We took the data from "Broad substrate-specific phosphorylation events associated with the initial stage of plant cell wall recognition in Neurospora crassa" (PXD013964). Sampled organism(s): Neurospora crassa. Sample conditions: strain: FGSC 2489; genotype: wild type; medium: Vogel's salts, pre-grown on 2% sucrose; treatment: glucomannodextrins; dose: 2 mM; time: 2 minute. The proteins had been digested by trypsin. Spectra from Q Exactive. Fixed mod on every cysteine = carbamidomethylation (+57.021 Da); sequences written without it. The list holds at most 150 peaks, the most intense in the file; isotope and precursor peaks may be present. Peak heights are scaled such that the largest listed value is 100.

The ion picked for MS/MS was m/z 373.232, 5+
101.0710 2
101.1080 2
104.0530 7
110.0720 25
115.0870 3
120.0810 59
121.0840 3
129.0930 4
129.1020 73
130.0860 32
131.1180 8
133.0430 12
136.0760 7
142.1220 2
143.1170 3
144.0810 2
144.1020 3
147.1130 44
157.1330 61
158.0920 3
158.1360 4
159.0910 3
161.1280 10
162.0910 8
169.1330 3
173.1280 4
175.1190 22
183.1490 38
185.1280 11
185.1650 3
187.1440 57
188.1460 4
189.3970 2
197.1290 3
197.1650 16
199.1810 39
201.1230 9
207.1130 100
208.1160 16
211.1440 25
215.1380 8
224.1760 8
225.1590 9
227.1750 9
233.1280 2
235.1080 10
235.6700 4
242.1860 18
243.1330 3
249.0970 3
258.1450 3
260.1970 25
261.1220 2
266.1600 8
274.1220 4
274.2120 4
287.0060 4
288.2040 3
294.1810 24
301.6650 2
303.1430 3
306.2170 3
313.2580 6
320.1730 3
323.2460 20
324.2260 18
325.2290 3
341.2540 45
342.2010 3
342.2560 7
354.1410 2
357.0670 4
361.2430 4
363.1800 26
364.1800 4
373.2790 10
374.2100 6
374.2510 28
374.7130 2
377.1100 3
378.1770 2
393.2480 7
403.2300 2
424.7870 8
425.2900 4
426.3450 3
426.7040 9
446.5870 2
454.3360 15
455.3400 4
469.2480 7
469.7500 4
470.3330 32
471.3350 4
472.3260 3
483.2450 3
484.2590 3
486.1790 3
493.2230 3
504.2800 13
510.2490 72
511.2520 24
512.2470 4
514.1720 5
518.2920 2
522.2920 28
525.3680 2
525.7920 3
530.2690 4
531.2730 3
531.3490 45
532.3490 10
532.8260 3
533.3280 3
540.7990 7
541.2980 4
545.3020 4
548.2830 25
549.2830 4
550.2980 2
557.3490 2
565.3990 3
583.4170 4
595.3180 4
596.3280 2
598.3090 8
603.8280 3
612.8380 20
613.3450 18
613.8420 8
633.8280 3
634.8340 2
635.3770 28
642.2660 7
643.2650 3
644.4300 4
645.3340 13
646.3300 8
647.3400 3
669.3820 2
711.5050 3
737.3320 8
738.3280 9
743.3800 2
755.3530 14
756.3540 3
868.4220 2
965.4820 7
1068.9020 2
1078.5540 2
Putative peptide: KLVIALCSEHKIPLIK
P(correct): 99%
Also possible: none in contention
Modifications: only the fixed ones; Chemical formula: C86H152N22O21S; Calculated monoisotopic mass: 1861.1223 Da; Matched intensity: 33%; Cleavages seen: 13 of 15; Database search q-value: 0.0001; Taxon: Neurospora crassa; Precursor neutral mass: 1861.124 Da
Peak identities:
147.1130 → y1
260.1970 → y2
187.1440 → y3^2+
470.3330 → y4
235.6700 → y4^2+
583.4170 → y5
711.5050 → y6
424.7870 → y7^2+
532.8260 → y9^2+
612.8380 → y10^2+
669.3820 → y11^2+
446.5870 → y11^3+
242.1860 → b2
341.2540 → b3
454.3360 → b4
129.1020 → y1-H2O
130.0860 → y1-NH3
224.1760 → b2-H2O
225.1590 → b2-NH3
323.2460 → b3-H2O
324.2260 → b3-NH3
101.1080 → a1
313.2580 → a3
426.3450 → a4
354.1410 → SEH internal
377.1100 → CSE internal
514.1720 → CSEH internal
110.0720 → H immonium
133.0430 → C(cam) immonium
325.2290 → b3-NH3 M+1
342.2560 → b3 M+1
425.2900 → y7^2+ M+1
455.3400 → b4 M+1
471.3350 → y4 M+1
533.3280 → y9^2+ M+1
613.3450 → y10^2+ M+1
613.8420 → y10^2+ M+2